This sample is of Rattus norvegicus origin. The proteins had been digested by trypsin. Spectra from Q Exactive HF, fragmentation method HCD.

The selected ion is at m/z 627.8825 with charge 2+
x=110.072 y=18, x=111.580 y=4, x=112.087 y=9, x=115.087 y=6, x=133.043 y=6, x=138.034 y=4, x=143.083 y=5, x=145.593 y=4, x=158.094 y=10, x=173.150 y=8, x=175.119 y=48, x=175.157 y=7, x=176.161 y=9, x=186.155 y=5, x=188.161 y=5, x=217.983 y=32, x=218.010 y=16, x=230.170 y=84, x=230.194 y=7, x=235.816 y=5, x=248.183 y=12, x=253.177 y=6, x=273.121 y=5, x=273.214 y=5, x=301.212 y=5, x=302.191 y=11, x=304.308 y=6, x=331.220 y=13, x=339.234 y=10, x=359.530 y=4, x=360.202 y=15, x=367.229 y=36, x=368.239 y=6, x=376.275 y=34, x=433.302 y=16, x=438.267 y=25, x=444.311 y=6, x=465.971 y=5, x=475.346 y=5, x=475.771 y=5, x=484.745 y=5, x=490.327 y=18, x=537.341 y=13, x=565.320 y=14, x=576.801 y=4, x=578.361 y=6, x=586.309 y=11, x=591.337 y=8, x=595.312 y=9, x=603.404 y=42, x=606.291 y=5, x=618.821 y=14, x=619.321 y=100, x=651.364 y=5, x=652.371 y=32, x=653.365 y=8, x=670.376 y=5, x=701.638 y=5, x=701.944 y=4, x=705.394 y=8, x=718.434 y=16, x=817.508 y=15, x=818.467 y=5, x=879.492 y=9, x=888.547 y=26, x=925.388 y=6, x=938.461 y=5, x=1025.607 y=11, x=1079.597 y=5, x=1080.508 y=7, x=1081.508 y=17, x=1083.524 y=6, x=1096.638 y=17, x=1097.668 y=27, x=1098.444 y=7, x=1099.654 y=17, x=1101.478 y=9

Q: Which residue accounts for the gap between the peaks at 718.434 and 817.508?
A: A difference of 99.074 is observed; it matches valine (V), residue mass 99.068.

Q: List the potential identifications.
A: [TMT6plex]-HAVDGAVK[TMT6plex]
Probability: 99%
Alternatives: none found

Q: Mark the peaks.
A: 110.072 imm. H; 230.170 whole tag; 339.234 a1; 367.229 b1; 376.275 y1; 438.267 b2; 475.346 y2; 537.341 b3; 603.404 y4; 652.371 b4; 718.434 y5; 817.508 y6; 879.492 b7; 888.547 y7